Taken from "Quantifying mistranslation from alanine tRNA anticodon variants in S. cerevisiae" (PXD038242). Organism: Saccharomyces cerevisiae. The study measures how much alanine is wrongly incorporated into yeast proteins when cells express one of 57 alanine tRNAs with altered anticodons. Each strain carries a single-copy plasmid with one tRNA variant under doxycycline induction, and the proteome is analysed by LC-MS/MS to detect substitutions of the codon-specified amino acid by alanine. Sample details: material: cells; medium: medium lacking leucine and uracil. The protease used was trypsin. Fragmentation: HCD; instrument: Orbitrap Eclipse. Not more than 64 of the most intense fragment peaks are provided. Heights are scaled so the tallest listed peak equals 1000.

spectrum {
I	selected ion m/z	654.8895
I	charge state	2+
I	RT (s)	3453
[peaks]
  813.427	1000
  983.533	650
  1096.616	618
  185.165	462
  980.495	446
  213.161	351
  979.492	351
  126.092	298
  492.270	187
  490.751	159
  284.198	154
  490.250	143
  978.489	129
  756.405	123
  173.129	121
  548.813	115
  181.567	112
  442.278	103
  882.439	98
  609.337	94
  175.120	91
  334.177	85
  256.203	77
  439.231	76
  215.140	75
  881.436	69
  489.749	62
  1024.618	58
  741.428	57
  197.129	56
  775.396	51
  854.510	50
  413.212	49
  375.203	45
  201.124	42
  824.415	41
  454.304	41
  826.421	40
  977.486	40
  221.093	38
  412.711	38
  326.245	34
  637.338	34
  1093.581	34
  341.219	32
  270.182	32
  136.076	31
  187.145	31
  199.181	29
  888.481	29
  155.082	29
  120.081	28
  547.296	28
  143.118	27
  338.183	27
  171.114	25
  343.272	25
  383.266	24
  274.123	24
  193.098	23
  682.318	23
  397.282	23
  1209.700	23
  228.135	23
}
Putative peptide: VIIK[Acetyl]GFK[Acetyl]TYR (0.90)
PTMs: acetylation on K4 and acetylation on K7
Formula: C63H101N15O15
Precursor error: +3.3 ppm
Explained intensity: 61%
Bonds covered: 9 of 9
Measured neutral mass: 1307.764 Da
Residues the ladder does not order: none
Annotation:
y6 813.427
y7 983.533
y8 1096.616
a2 185.165
b2 213.161
immonium K(ac)-NH3 126.092
y7(2+) 492.270
int. IK[Acetyl] 284.198
y5 756.405
y8(2+) 548.813
y4 609.337
y1 175.120
int. IK[Acetyl]-CO 256.203
y3 439.231
int. K[Acetyl]GF 375.203
int. IIK[Acetyl]G 454.304
b3 326.245
int. IK[Acetyl]G 341.219
immonium Y 136.076
immonium F 120.081
immonium K(ac) 143.118
y2 338.183
int. IIK[Acetyl] 397.282
y9 1209.700
int. K[Acetyl]G 228.135